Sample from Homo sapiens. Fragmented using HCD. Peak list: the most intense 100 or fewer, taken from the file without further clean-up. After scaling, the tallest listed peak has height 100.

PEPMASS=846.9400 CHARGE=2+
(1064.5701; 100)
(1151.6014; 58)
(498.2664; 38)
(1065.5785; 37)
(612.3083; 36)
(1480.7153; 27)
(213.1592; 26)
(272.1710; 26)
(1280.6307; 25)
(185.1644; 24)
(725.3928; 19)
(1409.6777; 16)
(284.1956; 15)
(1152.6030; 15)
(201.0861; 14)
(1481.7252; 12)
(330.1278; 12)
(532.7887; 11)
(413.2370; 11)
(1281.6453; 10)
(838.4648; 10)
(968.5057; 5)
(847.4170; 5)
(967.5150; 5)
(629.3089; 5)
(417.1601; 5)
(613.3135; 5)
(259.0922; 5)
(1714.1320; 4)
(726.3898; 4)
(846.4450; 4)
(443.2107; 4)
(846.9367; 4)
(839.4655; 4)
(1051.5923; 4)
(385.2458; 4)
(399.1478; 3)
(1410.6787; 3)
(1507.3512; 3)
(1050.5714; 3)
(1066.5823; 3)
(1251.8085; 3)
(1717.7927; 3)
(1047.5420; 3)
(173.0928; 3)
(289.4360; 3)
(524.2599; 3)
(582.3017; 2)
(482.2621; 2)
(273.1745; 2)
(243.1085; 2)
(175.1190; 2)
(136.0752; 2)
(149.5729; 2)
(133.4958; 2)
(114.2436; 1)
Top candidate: LVAEESPELLNPEPR
Conf.: 0.99
Precursor error: -4.5 ppm
Backbone bonds with an ion: 12 of 14
Protein match: Zinc transporter ZIP4 (SLC39A4, Q6P5W5)
Residues: 473-487
Order not shown by the fragments: L1-V2, P12-E13
Interpreted peaks: internal-AE-28 at 173.09; y1 at 175.12; a2 at 185.16; internal-AE at 201.09; b2 at 213.16; internal-EE at 259.09; y2 at 272.17; y2 iso1 at 273.17; b3 at 284.20; internal-AEE at 330.13; a4 at 385.25; b4 at 413.24; internal-AEES at 417.16; y4 at 498.27; y9(2+) at 532.79; y5 at 612.31; y5 iso1 at 613.31; b6 at 629.31; y6 at 725.39; y6 iso1 at 726.39; y7 at 838.46; y7 iso1 at 839.47; precursor(2+) at 846.94; y8 at 967.52; y9-17 at 1047.54; y9 at 1064.57; y9 iso1 at 1065.58; y9 iso2 at 1066.58; y10 at 1151.60; y10 iso1 at 1152.60; y11 at 1280.63; y11 iso1 at 1281.65; y12 at 1409.68; y12 iso1 at 1410.68; y13 at 1480.72; y13 iso1 at 1481.73